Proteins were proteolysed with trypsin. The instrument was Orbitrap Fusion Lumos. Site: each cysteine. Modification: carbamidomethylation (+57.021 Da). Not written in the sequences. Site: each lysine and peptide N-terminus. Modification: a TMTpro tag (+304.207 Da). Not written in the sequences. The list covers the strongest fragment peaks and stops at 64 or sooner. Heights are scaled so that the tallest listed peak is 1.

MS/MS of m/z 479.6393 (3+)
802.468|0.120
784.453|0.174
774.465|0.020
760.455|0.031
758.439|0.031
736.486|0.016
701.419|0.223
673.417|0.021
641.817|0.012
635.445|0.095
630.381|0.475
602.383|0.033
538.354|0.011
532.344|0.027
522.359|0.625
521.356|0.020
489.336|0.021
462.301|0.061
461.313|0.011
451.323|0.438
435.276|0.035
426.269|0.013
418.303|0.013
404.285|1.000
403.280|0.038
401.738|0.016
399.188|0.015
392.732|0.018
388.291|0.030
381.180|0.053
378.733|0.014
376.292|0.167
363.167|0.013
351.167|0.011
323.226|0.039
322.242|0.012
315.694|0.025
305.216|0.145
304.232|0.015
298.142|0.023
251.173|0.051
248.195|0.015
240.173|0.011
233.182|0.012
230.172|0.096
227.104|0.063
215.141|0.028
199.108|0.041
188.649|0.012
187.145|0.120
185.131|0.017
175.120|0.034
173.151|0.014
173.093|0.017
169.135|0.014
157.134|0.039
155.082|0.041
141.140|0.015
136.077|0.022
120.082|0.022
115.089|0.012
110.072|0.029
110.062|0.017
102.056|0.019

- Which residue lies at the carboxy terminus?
  K, that is, lysine.

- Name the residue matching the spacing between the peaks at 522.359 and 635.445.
  Gap: 113.086 | Match: leucine or isoleucine (L/I) | Residue mass: 113.084

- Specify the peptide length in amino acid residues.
  It contains 8 residues.

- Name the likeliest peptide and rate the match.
  VPEATLAK
Chance of being right: 0.99
Also possible: none in contention

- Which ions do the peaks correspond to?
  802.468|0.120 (b(5))
784.453|0.174 (b(5)-18)
774.465|0.020 (unassigned)
760.455|0.031 (unassigned)
758.439|0.031 (unassigned)
736.486|0.016 (y(4))
701.419|0.223 (b(4))
673.417|0.021 (unassigned)
641.817|0.012 (unassigned)
635.445|0.095 (y(3))
630.381|0.475 (b(3))
602.383|0.033 (a(3))
538.354|0.011 (unassigned)
532.344|0.027 (unassigned)
522.359|0.625 (y(2))
521.356|0.020 (unassigned)
489.336|0.021 (unassigned)
462.301|0.061 (unassigned)
461.313|0.011 (unassigned)
451.323|0.438 (y(1))
435.276|0.035 (unassigned)
426.269|0.013 (unassigned)
418.303|0.013 (unassigned)
404.285|1.000 (b(1))
403.280|0.038 (unassigned)
401.738|0.016 (unassigned)
399.188|0.015 (PEAT internal)
392.732|0.018 (unassigned)
388.291|0.030 (unassigned)
381.180|0.053 (unassigned)
378.733|0.014 (unassigned)
376.292|0.167 (a(1))
363.167|0.013 (unassigned)
351.167|0.011 (unassigned)
323.226|0.039 (unassigned)
322.242|0.012 (unassigned)
315.694|0.025 (unassigned)
305.216|0.145 (cleaved tag)
304.232|0.015 (unassigned)
298.142|0.023 (PEA internal)
251.173|0.051 (unassigned)
248.195|0.015 (unassigned)
240.173|0.011 (unassigned)
233.182|0.012 (unassigned)
230.172|0.096 (unassigned)
227.104|0.063 (PE internal)
215.141|0.028 (TL internal)
199.108|0.041 (PE-28 internal)
188.649|0.012 (unassigned)
187.145|0.120 (TL-28 internal)
185.131|0.017 (LA internal)
175.120|0.034 (unassigned)
173.151|0.014 (unassigned)
173.093|0.017 (AT internal)
169.135|0.014 (unassigned)
157.134|0.039 (LA-28 internal)
155.082|0.041 (AT-18 internal)
141.140|0.015 (unassigned)
136.077|0.022 (unassigned)
120.082|0.022 (unassigned)
115.089|0.012 (unassigned)
110.072|0.029 (unassigned)
110.062|0.017 (unassigned)
102.056|0.019 (Imm-E)